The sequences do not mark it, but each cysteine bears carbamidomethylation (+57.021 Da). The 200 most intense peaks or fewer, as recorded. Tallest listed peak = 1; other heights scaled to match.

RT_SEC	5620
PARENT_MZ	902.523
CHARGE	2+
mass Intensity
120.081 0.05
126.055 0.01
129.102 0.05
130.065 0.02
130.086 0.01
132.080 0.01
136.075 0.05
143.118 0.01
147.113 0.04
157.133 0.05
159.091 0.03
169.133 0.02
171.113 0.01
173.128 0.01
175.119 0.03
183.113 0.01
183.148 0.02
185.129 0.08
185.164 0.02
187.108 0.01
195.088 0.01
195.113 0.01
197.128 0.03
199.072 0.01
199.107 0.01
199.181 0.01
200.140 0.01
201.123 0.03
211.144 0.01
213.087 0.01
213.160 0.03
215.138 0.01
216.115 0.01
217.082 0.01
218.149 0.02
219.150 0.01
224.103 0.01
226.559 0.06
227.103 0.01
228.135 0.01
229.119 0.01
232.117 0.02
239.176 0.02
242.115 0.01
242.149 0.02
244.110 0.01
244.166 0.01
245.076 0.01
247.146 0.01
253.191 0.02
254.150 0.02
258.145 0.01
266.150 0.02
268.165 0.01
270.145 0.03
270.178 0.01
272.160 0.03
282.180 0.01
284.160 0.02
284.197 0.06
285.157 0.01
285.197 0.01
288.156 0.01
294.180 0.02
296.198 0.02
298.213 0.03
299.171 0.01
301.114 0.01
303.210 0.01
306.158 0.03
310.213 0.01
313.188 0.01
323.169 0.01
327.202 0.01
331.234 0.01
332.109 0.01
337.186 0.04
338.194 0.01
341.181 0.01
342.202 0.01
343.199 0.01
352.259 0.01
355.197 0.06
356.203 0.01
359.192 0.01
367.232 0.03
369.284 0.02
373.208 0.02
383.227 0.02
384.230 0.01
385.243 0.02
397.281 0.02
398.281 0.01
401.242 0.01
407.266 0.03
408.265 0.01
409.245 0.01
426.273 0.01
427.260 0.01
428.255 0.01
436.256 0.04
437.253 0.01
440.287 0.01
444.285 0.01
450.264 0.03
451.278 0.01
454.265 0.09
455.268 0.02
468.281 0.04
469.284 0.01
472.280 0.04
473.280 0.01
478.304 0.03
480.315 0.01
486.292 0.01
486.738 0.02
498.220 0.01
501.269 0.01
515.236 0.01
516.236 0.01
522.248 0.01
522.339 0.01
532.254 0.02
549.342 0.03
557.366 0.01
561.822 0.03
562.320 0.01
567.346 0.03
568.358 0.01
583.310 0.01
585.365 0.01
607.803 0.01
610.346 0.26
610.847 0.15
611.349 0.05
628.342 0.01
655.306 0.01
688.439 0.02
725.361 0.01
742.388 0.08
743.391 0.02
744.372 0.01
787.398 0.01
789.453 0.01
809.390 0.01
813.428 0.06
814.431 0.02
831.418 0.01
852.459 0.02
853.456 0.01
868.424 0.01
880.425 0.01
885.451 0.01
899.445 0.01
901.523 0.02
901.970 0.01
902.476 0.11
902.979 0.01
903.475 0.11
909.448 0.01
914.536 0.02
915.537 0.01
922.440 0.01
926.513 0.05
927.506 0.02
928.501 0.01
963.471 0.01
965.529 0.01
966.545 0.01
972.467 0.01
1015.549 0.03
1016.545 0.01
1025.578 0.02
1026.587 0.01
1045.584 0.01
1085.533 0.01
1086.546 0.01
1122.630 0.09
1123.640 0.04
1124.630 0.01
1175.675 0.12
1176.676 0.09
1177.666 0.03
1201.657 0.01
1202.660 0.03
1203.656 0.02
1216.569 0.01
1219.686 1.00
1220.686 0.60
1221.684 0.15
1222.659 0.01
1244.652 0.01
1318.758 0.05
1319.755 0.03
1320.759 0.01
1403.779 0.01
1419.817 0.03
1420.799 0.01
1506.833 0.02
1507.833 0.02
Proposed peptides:
* IALSTVPPVIAPLPEMR	99%
Elemental formula: C83H142N20O22S; Calculated mass: 1803.0328 Da; Bond coverage: 13 of 16; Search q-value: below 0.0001; Taxon: Fervidobacterium pennivorans; Neutral mass: 1803.031 Da; Specificity: one end was not made by the enzyme
Annotated peaks:
  175.119 y(1)
  306.158 y(2)
  532.254 y(4)
  742.388 y(6)
  813.428 y(7)
  926.513 y(8)
  1025.578 y(9)
  1122.630 y(10)
  561.822 y(10)^2+
  1219.686 y(11)
  610.346 y(11)^2+
  1318.758 y(12)
  1419.817 y(13)
  1506.833 y(14)
  185.129 b(2)
  298.213 b(3)
  385.243 b(4)
  486.292 b(5)
  585.365 b(6)
  515.236 y(4)-17
  725.361 y(6)-17
  1201.657 y(11)-18
  1202.660 y(11)-17
  367.232 b(4)-18
  468.281 b(5)-18
  567.346 b(6)-18
  157.133 a(2)
  557.366 a(6)
  169.133 internal-VP-28
  173.128 internal-LS-28
  183.113 internal-LS-18
  183.148 internal-PL-28
  185.164 internal-VI-28
  195.113 internal-PP
  197.128 internal-VP
  199.107 internal-PE-28
  201.123 internal-LS
  211.144 internal-PL
  213.160 internal-VI
  227.103 internal-PE
  254.150 internal-ALS-18
  270.145 internal-STV-18
  272.160 internal-ALS
  282.180 internal-IAP
  284.197 internal-VIA
  288.156 internal-STV
  294.180 internal-VPP
  310.213 internal-PVI
  373.208 internal-ALST
  401.242 internal-LSTV
  407.266 internal-PPVI
  478.304 internal-PPVIA
  285.197 internal-VIA isotope
  469.284 b(5)-18 isotope
  562.320 y(10)^2+ isotope
  610.847 y(11)^2+ isotope
  611.349 y(11)^2+ 2nd isotope
  743.391 y(6) isotope
  814.431 y(7) isotope
  1026.587 y(9) isotope
  1123.640 y(10) isotope
  1203.656 y(11)-17 isotope
  1220.686 y(11) isotope
  1221.684 y(11) 2nd isotope
  1319.755 y(12) isotope
  1320.759 y(12) 2nd isotope
  1507.833 y(14) isotope

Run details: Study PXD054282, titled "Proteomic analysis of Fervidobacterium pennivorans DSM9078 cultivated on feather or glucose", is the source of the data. Biological source: Fervidobacterium pennivorans DSM 9078. The sample: strain: DSM 9078; genome: CP003260. Protease for the digest: trypsin. Acquisition instrument: Orbitrap Exploris 480.